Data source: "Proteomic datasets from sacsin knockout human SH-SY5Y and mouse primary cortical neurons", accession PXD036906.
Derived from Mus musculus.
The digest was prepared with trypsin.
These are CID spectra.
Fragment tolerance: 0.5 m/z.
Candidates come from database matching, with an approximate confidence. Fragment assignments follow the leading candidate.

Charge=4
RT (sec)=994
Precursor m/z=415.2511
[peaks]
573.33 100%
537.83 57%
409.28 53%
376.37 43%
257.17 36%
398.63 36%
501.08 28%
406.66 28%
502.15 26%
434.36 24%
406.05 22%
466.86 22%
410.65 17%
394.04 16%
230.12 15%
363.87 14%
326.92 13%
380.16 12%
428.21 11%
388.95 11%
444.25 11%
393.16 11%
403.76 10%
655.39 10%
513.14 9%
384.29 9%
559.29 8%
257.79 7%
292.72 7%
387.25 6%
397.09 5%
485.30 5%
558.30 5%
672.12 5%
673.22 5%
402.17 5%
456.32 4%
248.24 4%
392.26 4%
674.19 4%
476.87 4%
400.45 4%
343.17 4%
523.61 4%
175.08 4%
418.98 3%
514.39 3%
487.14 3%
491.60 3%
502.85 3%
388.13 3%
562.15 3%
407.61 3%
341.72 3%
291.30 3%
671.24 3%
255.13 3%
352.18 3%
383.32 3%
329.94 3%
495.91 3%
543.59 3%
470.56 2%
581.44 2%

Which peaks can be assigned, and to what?
376.37 y1 +K[TMT6plex]; 513.14 y2 +H; 257.17 y2²⁺; 655.39 y4 +AA; 363.87 y5²⁺ +A; 428.21 y6²⁺ +E; 466.86 b4²⁺; 537.83 b6²⁺ +AA; 573.33 b7²⁺ +A

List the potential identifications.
{"[TMT6plex]-SK[TMT6plex]EEAAAHK[TMT6plex]": "confident, 99%"}

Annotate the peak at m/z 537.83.
For m/z 537.83, the assignment is b6²⁺: the first 6 residues (SKEEAA), charge 2+.

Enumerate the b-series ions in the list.
b4, b6 and b7.